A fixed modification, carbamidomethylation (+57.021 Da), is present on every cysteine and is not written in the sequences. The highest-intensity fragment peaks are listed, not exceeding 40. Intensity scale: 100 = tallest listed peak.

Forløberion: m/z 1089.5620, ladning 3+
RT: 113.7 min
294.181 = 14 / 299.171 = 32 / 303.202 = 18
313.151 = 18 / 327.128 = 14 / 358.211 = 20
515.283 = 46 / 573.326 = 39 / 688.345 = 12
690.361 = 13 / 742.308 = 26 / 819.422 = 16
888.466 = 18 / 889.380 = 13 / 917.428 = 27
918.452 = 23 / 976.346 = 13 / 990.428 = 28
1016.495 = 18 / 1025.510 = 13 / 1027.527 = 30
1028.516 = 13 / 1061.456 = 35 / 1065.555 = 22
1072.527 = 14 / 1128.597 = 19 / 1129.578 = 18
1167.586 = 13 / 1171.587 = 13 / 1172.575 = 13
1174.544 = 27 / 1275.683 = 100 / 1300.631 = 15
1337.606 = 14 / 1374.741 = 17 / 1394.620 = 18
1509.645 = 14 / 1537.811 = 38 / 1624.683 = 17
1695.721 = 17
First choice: GDTATGATKPATVETGATVYVPLFVETDDVIK
Probability correct: 90%
Next best: none in contention
Modified residues: none; Precursor error: +1.1 ppm; Intensity explained: 32%; Observed mass: 3265.664 Da; Order taken from the database: G1-T12, T15-V19, P22-L23, F24-V25, T27-K32
Fragment annotation:
y6	690.36
y7	819.42
y9	1065.56
y11	1275.68
y12	1374.74
y13	1537.81
b12	1072.53
b13	1171.59
b14	1300.63
b4-H2O	327.13
internal PLF	358.21

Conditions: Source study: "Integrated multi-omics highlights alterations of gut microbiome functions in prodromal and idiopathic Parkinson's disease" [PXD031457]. Recorded for this sample: organism: human gut metagenome; material: feces. Proteolysis: trypsin. The mass spectrometer used for acquisition was Q Exactive HF.